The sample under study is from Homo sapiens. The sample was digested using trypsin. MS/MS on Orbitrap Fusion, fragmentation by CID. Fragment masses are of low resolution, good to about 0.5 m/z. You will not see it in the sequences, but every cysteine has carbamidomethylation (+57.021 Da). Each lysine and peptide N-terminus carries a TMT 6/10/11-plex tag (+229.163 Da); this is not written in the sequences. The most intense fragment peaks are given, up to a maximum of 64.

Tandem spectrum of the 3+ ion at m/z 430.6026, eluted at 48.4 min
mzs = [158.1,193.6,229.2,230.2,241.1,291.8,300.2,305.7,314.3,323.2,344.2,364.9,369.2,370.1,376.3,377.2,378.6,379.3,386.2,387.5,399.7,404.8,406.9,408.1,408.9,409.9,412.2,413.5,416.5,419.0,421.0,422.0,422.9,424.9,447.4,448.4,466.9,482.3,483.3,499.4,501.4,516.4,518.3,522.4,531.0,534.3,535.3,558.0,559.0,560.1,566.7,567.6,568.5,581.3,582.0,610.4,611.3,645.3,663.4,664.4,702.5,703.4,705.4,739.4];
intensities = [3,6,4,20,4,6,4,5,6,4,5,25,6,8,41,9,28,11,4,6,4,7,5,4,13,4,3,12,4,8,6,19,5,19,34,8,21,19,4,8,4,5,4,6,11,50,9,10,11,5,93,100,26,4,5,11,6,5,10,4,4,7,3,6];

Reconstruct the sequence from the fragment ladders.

The precursor has m/z 430.6026 and charge 3+, which gives a neutral mass of 1288.786 Da.

y series read C-terminus first; origin at water plus a proton (19.018):
y1 376.3: +357.3 = K(+229.16)
y2 447.4: +71.1 = A
y3 534.3: +86.9 = S
y4 663.4: +129.1 = E
From: last y ion; to: whole peptide (MH+); difference: 626.4 = a gap that this step does not resolve

We read the b series from the N-terminus, starting from a proton (1.007):
b1 386.2: +385.2 = R with the terminal +229.16
b2 499.4: +113.2 = L/I

The complement of y 663.4 lies 128.0 from b 499.4: Q

Match: RIQESAK, calculated mass 1288.787 Da. Note that the steps do not separate L from I.

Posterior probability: 99%
Ions assigned: [(376.3, "y1"), (377.2, "y1 isotope"), (378.6, "b4++"), (386.2, "b1"), (413.5, "b5-H2O++"), (424.9, "p-H2O+++"), (447.4, "y2"), (448.4, "y2 isotope"), (482.3, "b2-NH3"), (483.3, "b2-NH3 isotope"), (499.4, "b2"), (534.3, "y3"), (535.3, "y3 isotope"), (610.4, "b3-NH3"), (663.4, "y4"), (664.4, "y4 isotope")]